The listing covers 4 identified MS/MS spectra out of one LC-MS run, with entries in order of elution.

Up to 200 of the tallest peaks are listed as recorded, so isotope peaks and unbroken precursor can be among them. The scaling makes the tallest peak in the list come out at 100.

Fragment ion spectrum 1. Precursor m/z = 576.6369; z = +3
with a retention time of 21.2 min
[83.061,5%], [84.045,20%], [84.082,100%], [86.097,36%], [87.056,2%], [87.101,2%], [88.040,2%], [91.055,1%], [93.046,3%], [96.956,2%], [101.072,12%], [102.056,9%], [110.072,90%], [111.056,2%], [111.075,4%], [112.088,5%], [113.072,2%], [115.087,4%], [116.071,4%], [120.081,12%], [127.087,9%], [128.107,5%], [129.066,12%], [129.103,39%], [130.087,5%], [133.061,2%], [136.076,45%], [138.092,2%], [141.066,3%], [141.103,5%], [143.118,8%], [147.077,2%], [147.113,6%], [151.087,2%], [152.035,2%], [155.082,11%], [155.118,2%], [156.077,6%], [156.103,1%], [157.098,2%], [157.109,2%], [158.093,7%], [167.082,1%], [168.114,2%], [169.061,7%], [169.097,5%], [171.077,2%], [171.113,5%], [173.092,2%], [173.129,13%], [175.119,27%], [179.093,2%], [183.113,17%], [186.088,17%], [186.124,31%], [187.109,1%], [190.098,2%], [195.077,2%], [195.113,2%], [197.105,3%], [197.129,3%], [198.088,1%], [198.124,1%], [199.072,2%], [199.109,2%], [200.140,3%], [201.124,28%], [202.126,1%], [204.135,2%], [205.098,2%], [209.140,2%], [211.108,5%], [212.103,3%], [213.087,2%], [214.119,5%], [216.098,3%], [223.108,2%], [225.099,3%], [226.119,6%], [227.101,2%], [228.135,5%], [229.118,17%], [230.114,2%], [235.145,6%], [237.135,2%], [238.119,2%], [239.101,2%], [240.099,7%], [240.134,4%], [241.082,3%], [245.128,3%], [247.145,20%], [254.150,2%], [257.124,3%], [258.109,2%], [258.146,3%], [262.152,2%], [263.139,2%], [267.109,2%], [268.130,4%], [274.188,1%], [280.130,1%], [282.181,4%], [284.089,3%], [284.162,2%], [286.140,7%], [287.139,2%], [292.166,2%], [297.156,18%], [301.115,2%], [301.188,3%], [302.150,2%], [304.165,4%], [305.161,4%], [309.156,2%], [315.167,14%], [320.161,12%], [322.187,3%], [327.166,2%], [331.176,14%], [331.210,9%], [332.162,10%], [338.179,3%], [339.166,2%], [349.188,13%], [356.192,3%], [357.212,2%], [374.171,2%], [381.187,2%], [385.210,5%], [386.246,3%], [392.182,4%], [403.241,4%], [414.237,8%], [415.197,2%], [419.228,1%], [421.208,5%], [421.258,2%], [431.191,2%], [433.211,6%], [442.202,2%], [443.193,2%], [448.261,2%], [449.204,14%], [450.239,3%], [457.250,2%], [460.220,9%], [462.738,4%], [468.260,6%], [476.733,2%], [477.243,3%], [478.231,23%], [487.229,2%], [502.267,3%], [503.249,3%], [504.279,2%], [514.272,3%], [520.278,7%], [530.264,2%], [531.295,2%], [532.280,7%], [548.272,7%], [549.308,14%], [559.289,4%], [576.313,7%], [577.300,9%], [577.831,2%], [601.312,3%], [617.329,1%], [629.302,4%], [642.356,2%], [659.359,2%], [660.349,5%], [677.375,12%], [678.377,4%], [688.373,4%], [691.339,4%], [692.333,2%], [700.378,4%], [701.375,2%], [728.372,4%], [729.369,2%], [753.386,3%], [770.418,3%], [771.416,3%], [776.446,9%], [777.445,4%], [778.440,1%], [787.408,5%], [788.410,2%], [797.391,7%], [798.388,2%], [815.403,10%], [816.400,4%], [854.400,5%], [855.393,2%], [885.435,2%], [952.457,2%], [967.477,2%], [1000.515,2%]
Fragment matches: 84.045 is imm(Q-17), 87.056 is imm(N), 88.040 is imm(D), 101.072 is imm(Q), 110.072 is imm(H), 111.075 is imm(H) M+1, 112.088 is imm(R-17), 120.081 is imm(F), 157.109 is y1-18, 158.093 is y1-17, 175.119 is y1, 198.088 is b2-18, 199.072 is b2-17, 216.098 is b2, 240.134 is internal-AVS-18, 258.146 is internal-AVS, 305.161 is y2-17, 322.187 is y2, 356.192 is internal-VQQ, 421.258 is y3, 476.733 is b9(2+), 487.229 is b4, 629.302 is b6, 660.349 is y5-17, 677.375 is y5, 678.377 is y5 M+1, 700.378 is a7, 701.375 is a7 M+1, 728.372 is b7, 729.369 is b7 M+1, 776.446 is y6, 777.445 is y6 M+1, 787.408 is a8, 788.410 is a8 M+1, 797.391 is b8-18, 798.388 is b8-18 M+1, 815.403 is b8, 816.400 is b8 M+1, 952.457 is b9
Suggested sequence: TNDRAAVSHVQQVFR
Estimated confidence: firm, 99%

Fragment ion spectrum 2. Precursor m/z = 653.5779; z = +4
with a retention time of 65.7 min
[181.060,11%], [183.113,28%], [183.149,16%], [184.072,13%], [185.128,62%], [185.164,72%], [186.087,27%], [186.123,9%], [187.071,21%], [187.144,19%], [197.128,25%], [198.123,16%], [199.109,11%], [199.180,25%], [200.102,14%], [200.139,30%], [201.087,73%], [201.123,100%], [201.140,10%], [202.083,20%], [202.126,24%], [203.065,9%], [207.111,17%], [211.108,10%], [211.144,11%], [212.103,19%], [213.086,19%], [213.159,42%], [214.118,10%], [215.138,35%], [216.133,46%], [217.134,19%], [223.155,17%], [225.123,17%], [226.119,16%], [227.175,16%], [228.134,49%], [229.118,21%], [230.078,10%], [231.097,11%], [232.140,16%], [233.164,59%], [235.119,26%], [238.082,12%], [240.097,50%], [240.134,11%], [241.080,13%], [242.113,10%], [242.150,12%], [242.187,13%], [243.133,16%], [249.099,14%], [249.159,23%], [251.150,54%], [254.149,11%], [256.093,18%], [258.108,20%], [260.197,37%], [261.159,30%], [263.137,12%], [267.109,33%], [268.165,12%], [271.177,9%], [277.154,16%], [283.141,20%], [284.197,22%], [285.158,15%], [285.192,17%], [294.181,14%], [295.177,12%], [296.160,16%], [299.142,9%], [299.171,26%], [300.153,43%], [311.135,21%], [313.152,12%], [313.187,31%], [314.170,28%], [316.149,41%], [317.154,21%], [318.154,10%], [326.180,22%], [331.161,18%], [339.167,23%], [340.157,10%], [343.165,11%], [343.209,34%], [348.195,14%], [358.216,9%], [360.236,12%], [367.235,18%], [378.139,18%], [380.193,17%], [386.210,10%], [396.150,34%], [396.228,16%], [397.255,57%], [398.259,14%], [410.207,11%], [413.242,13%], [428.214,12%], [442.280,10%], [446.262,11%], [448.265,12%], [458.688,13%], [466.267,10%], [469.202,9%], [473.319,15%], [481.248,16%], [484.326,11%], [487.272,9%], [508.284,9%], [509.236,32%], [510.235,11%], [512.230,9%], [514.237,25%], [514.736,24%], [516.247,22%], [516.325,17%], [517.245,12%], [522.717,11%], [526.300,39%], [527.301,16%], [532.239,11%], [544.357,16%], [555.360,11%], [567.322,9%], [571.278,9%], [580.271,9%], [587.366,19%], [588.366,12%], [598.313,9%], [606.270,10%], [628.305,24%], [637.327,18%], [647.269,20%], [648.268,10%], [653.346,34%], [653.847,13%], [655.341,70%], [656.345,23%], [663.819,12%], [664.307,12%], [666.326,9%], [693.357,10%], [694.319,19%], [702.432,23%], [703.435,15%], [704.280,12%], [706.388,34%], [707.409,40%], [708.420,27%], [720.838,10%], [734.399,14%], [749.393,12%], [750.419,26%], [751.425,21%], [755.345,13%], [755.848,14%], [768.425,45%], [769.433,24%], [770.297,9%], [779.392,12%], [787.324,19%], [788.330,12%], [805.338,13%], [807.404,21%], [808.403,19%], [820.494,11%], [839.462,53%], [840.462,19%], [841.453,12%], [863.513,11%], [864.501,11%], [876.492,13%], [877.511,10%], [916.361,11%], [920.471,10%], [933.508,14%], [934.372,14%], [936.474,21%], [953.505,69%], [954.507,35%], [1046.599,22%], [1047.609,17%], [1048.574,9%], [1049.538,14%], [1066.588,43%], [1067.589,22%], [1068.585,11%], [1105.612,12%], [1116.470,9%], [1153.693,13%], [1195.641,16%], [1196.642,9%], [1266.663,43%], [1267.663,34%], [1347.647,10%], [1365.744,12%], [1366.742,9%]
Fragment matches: 198.123 is b2-18, 199.109 is b2-17, 201.087 is b4-17(2+), 216.133 is b2, 242.187 is y2-18, 258.108 is b5-17(2+), 260.197 is y2, 284.197 is internal-ALV, 296.160 is internal-AEL-18, 299.171 is internal-LNA, 300.153 is internal-VAE, 313.152 is b3-18, 313.187 is internal-QAL, 314.170 is internal-AEL, 331.161 is b3, 378.139 is internal-EEH-18, 380.193 is internal-EHL, 396.150 is internal-EEH, 397.255 is y3, 398.259 is y3 M+1, 413.242 is internal-LVAE, 428.214 is internal-AELN, 458.688 is b9-18(2+), 508.284 is y4-18, 509.236 is internal-LEEH, 510.235 is internal-LEEH M+1, 522.717 is b10-18(2+), 526.300 is y4, 527.301 is y4 M+1, 532.239 is b5, 598.313 is y10(2+), 637.327 is y5-18, 647.269 is b6, 648.268 is b6 M+1, 655.341 is y5, 656.345 is y5 M+1, 664.307 is b13-18(2+), 704.280 is b7, 750.419 is y6-18, 751.425 is y6-18 M+1, 768.425 is y6, 769.433 is y6 M+1, 787.324 is b8-18, 788.330 is b8-18 M+1, 805.338 is b8, 839.462 is y7, 840.462 is y7 M+1, 916.361 is b9-18, 934.372 is b9, 936.474 is y8-17, 953.505 is y8, 954.507 is y8 M+1, 1048.574 is y9-18, 1066.588 is y9, 1067.589 is y9 M+1, 1068.585 is y9 M+2, 1195.641 is y10, 1196.642 is y10 M+1, 1266.663 is y11, 1267.663 is y11 M+1, 1365.744 is y12, 1366.742 is y12 M+1
Suggested sequence: SKDSNDGTEQALVAELNALEEHLK
Estimated confidence: firm, 99%

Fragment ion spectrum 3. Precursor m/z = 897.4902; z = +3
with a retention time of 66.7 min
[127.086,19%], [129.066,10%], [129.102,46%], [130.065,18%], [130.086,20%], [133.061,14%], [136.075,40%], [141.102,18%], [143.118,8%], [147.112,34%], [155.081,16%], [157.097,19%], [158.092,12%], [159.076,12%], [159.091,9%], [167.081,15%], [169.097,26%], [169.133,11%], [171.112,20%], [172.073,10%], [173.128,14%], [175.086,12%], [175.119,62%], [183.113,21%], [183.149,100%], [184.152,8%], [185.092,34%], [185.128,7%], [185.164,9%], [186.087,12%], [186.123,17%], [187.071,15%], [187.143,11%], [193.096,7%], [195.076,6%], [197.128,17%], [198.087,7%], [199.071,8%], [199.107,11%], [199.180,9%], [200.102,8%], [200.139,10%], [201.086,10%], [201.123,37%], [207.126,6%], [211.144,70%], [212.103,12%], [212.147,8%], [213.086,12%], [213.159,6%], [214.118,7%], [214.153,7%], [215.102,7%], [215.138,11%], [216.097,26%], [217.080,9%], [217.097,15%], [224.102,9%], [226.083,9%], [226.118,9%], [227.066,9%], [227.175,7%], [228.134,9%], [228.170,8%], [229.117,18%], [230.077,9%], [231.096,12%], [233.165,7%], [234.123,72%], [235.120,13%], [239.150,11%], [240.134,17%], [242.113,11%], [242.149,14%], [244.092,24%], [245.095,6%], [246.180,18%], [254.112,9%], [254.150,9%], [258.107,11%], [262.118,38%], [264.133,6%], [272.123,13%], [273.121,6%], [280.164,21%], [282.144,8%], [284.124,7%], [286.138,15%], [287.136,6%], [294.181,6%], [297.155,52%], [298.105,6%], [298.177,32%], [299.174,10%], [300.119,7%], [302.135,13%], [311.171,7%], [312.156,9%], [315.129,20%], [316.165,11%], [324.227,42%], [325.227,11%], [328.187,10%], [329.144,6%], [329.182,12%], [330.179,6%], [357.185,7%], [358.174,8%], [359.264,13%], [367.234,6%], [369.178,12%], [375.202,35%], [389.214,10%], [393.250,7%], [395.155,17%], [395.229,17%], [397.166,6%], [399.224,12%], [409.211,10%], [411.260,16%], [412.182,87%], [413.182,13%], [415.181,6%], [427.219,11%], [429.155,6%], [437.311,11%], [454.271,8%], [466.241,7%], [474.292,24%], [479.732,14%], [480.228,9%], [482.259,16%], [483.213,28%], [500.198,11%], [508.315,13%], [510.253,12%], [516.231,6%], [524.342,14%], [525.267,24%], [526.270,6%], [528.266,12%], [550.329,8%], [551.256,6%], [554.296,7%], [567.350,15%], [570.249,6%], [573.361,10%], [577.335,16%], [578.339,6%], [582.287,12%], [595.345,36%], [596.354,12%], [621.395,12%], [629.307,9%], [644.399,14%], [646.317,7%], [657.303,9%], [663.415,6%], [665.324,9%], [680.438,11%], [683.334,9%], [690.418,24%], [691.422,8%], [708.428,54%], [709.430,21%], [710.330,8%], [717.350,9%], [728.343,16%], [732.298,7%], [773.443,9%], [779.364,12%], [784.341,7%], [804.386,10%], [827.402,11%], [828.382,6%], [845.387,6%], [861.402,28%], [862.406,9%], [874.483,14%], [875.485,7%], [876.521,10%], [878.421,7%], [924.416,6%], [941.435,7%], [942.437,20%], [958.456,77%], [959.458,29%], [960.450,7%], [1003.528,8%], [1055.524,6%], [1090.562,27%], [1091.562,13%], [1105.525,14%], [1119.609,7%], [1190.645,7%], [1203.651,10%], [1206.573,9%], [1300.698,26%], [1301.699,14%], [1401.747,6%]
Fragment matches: 129.102 is y1-18, 130.086 is y1-17, 147.112 is y1, 157.097 is a2, 167.081 is b2-18, 185.092 is b2, 228.170 is y2-18, 246.180 is y2, 254.112 is b3-18, 272.123 is b3, 359.264 is y3, 369.178 is b4, 474.292 is y4, 482.259 is b5, 567.350 is a6, 573.361 is y5, 577.335 is b6-18, 578.339 is b6-18 M+1, 595.345 is b6, 596.354 is b6 M+1, 644.399 is y6, 690.418 is b7-18, 691.422 is b7-18 M+1, 708.428 is b7, 709.430 is b7 M+1, 773.443 is y7, 874.483 is y8, 875.485 is y8 M+1, 876.521 is b9, 1003.528 is y9, 1090.562 is y10, 1091.562 is y10 M+1, 1119.609 is b11, 1190.645 is b12, 1203.651 is y11, 1300.698 is y12, 1301.699 is y12 M+1, 1401.747 is y13
Suggested sequence: SPSPLLLPAQDAVTPLSETEAVDLVK
Estimated confidence: firm, 99%

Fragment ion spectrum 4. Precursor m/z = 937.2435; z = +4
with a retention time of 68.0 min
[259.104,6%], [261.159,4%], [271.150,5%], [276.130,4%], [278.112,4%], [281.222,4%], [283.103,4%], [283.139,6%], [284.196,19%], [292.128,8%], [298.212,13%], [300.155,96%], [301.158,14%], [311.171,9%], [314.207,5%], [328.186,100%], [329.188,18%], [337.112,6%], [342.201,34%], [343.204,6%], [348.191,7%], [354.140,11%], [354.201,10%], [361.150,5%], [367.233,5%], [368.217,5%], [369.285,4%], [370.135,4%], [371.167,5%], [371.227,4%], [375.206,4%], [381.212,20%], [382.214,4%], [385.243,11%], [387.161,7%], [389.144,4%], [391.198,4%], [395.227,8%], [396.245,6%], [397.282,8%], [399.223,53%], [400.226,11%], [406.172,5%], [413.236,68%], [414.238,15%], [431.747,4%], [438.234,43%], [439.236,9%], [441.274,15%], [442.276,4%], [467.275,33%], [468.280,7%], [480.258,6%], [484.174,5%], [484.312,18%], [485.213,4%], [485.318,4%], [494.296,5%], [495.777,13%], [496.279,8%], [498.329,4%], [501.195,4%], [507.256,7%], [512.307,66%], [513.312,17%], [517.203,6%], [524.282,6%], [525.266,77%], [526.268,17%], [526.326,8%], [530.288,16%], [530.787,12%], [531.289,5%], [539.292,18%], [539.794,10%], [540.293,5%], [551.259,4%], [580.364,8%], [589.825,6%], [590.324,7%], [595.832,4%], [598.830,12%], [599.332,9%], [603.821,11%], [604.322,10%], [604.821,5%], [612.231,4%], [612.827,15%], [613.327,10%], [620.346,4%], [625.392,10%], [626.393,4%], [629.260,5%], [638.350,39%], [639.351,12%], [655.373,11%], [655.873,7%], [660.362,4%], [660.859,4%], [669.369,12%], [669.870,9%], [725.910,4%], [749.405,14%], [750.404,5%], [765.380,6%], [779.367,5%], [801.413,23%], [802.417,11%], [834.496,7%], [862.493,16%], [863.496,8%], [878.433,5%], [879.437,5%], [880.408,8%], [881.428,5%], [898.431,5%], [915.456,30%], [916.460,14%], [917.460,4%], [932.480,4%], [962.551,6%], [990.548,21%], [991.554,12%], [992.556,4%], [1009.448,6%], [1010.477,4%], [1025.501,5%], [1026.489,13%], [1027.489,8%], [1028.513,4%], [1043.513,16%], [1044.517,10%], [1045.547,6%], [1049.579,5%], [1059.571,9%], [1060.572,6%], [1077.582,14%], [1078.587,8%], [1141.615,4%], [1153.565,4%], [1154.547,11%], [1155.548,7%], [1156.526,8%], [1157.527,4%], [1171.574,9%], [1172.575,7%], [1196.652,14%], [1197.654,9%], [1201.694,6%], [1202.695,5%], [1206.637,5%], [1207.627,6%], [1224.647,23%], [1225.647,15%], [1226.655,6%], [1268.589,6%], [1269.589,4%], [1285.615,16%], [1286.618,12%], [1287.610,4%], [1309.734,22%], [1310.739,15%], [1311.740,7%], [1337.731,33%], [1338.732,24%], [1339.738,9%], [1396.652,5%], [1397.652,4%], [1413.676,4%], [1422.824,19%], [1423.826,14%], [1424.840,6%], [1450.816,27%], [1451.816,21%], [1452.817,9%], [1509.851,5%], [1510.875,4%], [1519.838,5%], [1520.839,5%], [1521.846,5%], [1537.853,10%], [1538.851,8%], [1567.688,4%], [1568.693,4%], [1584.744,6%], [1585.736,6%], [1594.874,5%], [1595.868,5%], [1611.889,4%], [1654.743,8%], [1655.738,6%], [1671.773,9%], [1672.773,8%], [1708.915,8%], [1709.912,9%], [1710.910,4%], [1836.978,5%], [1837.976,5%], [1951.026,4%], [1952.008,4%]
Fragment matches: 259.104 is internal-SGN, 283.139 is internal-PGQ, 292.128 is internal-SGF, 298.212 is internal-LAI, 300.155 is internal-DLA, 301.158 is internal-DLA M+1, 311.171 is internal-PVN, 314.207 is internal-LLS, 328.186 is b3, 329.188 is b3 M+1, 342.201 is internal-LDL, 343.204 is internal-LDL M+1, 348.191 is internal-SFL, 371.167 is internal-QNQ, 371.227 is internal-LLSG, 381.212 is y3, 382.214 is y3 M+1, 387.161 is internal-SGNQ, 391.198 is internal-NYL, 406.172 is internal-QNY, 413.236 is internal-LDLA, 414.238 is internal-LDLA M+1, 438.234 is y4, 439.236 is y4 M+1, 441.274 is b4, 442.276 is b4 M+1, 467.275 is internal-PVNR, 468.280 is internal-PVNR M+1, 484.312 is a5, 485.213 is internal-NQNQ, 485.318 is a5 M+1, 494.296 is b5-18, 507.256 is y5-18, 512.307 is b5, 513.312 is b5 M+1, 524.282 is internal-PGQLQ, 525.266 is y5, 526.268 is y5 M+1, 625.392 is b6, 626.393 is b6 M+1, 638.350 is y6, 639.351 is y6 M+1, 801.413 is y7, 802.417 is y7 M+1, 898.431 is y8-17, 915.456 is y8, 916.460 is y8 M+1, 917.460 is y8 M+2, 1025.501 is y9-18, 1026.489 is y9-17, 1027.489 is y9-17 M+1, 1043.513 is y9, 1044.517 is y9 M+1, 1153.565 is y10-18, 1154.547 is y10-17, 1155.548 is y10-17 M+1, 1171.574 is y10, 1172.575 is y10 M+1, 1268.589 is y11-17, 1269.589 is y11-17 M+1, 1285.615 is y11, 1286.618 is y11 M+1, 1287.610 is y11 M+2, 1396.652 is y12-17, 1397.652 is y12-17 M+1, 1413.676 is y12, 1584.744 is y14, 1585.736 is y14 M+1, 1654.743 is y15-17, 1655.738 is y15-17 M+1, 1671.773 is y15, 1672.773 is y15 M+1
Suggested sequence: VLDLAIPVNRPGQLQSFLLSGNQNQQNYLSGFSK
Estimated confidence: good, 90%

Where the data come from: The proteins had been digested by trypsin. The spectra were recorded with HCD fragmentation.